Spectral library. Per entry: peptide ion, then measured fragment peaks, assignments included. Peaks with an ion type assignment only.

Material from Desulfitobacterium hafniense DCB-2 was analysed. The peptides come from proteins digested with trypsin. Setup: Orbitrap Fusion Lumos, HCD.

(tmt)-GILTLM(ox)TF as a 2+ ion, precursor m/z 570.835
120.082 27 Imm-F
166.088 24 y1
230.172 22 cleaved tag
267.136 12 y2
287.194 26 b1
372.284 36 a2
400.280 52 b2
485.369 16 a3
513.365 68 b3
586.419 14 a4
596.402 50 b4-H2O
614.413 100 b4
699.503 18 a5
727.499 41 b5
Estimated confidence: 0.99

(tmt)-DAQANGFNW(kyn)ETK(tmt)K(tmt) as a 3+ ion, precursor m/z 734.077
120.082 8 Imm-F
230.172 100 cleaved tag
345.200 26 b1
376.279 19 y1
388.243 11 a2
416.238 15 b2
516.302 8 a3
544.297 27 b3
587.340 6 a4
615.334 13 b4
729.377 11 b5
786.399 13 b6
834.586 9 y3
905.473 6 a7
933.468 6 b7
963.629 5 y4
1047.512 8 b8
1153.701 4 y5
Estimated confidence: 0.90

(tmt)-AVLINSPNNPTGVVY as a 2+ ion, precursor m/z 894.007
171.114 17 int(PT-CO)
181.099 18 int(PT-H2O)
199.110 12 int(PT)
212.105 31 int(PN)
230.172 21 cleaved tag
238.121 18 int(PTG-H2O)
256.131 28 int(PTG)
273.215 10 a1
301.210 39 b1
326.149 28 int(PNN)
355.201 18 int(PTGV)
372.284 14 a2
400.280 67 b2
485.370 13 a3
513.365 100 b3
626.450 71 b4
712.498 17 a5
740.494 89 b5
799.531 24 a6
809.516 35 b6-H2O
827.526 93 b6
1038.624 28 b8
1135.639 24 b9-NH3
1152.667 30 b9
Estimated confidence: 0.99